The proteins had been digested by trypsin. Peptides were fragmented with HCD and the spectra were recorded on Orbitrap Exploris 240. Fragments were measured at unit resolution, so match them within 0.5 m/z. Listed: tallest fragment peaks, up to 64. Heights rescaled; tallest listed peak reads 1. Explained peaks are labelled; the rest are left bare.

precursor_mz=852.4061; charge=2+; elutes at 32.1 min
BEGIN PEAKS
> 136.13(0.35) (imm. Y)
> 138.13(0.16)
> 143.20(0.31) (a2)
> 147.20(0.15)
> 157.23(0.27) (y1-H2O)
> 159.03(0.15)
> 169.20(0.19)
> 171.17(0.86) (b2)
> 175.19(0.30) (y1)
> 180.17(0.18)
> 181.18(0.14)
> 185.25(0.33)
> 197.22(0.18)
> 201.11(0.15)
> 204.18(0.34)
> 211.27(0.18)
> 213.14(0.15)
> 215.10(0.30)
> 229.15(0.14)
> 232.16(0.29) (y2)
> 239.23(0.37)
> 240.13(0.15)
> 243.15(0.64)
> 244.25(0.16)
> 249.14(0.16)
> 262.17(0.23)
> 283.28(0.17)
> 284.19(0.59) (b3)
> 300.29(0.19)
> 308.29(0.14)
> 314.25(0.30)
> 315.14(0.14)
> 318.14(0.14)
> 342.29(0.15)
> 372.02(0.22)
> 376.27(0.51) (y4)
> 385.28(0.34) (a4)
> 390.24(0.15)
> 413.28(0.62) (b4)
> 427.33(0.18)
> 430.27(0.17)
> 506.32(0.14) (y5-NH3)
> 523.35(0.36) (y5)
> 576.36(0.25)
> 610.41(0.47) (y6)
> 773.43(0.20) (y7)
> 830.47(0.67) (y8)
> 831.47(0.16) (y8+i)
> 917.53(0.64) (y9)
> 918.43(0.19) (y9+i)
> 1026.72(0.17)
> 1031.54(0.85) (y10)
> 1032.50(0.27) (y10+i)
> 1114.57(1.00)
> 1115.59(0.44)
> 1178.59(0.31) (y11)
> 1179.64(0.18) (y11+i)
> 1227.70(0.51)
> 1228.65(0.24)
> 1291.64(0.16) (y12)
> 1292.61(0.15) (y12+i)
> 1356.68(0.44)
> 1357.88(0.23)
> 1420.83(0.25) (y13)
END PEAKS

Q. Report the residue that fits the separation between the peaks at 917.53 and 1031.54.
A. The difference is 114.01, which corresponds to asparagine (N), residue mass 114.04.

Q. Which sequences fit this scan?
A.
* VAIEIM(+15.99)NSGYSFGSGR [0.99]

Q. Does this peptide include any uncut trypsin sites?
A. The peptide contains none.

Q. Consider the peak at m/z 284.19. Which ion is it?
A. m/z 284.19 represents b3, namely the first 3 residues (VAI), charge 1+.

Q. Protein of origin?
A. ATP synthase subunit gamma (552699, A0A7M7RBY2), residues 167 to 182.